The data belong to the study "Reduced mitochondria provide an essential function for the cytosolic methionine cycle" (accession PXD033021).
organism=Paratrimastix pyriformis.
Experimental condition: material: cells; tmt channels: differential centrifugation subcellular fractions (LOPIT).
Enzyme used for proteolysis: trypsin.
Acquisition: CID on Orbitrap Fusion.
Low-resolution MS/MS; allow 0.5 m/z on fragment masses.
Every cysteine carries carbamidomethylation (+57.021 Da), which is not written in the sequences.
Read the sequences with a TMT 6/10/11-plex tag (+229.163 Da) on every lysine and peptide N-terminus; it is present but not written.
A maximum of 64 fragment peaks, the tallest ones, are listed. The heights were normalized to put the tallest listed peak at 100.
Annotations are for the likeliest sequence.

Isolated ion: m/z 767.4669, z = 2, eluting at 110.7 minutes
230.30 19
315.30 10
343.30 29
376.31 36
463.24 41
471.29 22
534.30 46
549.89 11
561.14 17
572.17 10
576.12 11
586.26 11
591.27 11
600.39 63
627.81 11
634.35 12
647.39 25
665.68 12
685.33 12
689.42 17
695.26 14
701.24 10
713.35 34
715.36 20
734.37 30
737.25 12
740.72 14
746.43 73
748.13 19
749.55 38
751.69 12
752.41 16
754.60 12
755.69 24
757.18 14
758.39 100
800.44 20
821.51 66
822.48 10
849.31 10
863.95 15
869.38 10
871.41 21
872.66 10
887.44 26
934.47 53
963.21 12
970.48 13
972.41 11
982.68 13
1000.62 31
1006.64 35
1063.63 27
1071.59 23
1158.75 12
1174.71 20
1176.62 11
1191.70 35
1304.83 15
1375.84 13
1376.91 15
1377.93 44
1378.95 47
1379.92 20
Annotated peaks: 376.31 y1 +K, 463.24 y2 +S, 534.30 y3 +A, 647.39 y4 +L, 734.37 y5 +S, 821.51 y6 +S, 934.47 y7 +L, 1063.63 y8 +E, 1191.70 y9 +Q, 343.30 b1 +L, 471.29 b2 +Q, 600.39 b3 +E, 713.35 b4 +L, 800.44 b5 +S, 887.44 b6 +S, 1000.62 b7 +L, 1071.59 b8 +A, 1158.75 b9 +S, 869.38 b6-H2O, 315.30 a1, 685.33 a4, 758.39 parent-H2O²⁺, 822.48 y6 iso1
Candidates:
- LQELSSLASK [high, 99%]
Elemental formula: C62[13C]8H122N14[15N]2O21 | Calculated monoisotopic mass: 1532.9180 Da | Mass error: +0.8 ppm | Explained intensity: 51% | Bonds covered: 9 of 9 | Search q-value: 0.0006 | Measured neutral mass: 1532.919 Da